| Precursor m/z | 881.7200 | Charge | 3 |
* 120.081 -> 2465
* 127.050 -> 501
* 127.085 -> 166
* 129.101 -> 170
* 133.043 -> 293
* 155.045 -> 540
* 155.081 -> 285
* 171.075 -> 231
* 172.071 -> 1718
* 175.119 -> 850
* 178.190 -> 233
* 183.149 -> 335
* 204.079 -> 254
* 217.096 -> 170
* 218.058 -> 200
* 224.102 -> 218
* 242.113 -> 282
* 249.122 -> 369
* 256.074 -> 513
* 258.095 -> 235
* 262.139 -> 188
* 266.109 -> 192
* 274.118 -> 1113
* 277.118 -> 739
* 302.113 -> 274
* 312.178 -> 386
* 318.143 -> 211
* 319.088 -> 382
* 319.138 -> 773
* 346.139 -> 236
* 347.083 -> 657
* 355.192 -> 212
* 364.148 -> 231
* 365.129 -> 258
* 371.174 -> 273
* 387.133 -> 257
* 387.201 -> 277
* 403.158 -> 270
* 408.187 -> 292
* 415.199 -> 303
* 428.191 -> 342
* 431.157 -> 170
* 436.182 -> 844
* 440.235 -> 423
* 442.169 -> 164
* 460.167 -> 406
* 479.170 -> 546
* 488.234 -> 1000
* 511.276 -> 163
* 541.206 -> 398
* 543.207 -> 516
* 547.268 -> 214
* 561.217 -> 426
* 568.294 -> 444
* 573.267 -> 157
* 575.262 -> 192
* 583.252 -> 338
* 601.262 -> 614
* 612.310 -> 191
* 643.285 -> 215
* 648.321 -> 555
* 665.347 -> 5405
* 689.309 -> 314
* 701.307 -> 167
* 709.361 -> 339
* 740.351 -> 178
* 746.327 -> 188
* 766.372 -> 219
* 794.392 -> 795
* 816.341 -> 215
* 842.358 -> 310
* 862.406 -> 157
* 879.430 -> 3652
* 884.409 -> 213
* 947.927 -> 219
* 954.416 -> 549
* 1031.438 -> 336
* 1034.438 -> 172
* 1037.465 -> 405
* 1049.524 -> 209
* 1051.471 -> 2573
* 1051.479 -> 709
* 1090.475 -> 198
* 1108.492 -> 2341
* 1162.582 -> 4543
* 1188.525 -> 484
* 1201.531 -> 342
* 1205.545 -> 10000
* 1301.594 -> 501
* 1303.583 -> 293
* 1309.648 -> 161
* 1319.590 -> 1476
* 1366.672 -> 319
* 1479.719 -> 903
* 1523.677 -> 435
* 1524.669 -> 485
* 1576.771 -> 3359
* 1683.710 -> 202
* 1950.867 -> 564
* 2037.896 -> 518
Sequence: GNFESASGPLC(+57.02)GFNPGPC(+57.02)EPGAQHR
Probability: 0.99
Mods: carbamidomethylation on C11 and carbamidomethylation on C18 | Molecular formula: C111H163N35O37S2 | Error: -0.3 ppm | Bond coverage: 18 of 24 | Precursor neutral mass: 2642.138 Da | Stretches of unproven order: G1-N2, E4-A6, G8-L10, G12-F13
Ion assignments: y11+ 1205.545 | y6+ 665.347 | y9+ 1051.471 | immonium F 120.081 | y10+ 1108.492 | b2+ 172.071 | y12+ 1319.590 | y1+ 175.119 | y7+ 794.392 | b3+ 319.138 | FE internal 277.118 | y18+ 1950.867 | y6-NH3+ 648.321 | y8+ 954.416 | C(+57.02)GFN internal 479.170 | b2-NH3+ 155.045 | y19+ 2037.896 | y14+ iso1 1524.669 | y11-NH3+ 1188.525 | y5+ 568.294 | y14+ 1523.677 | y3+ 440.235 | PGPC(+57.02)E internal 541.206 | y2+ 312.178 | FE-CO internal 249.122 | PLC(+57.02)GFN internal 689.309 | y15++ 842.358 | immonium C(cam) 133.043 | GP internal 155.081 | SGP internal 242.113 | b3-NH3+ 302.113 | PLC(+57.02) internal 371.174 | C(+57.02)GF internal 365.129 | PC(+57.02)E internal 387.133 | FES-H2O internal 346.139 | FES internal 364.148 | SGP-H2O internal 224.102 | y15+ 1683.710 | C(+57.02)G internal 218.058 | y10-H2O+ 1090.475 | PLC(+57.02)GF internal 575.262 | y9-NH3+ 1034.438 | b4-NH3+ 431.157 | GP-CO internal 127.085 | y4+ 511.276

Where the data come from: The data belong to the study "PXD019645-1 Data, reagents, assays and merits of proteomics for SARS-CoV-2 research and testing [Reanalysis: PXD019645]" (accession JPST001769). Cleaved with trypsin. Spectra from Orbitrap Fusion Lumos.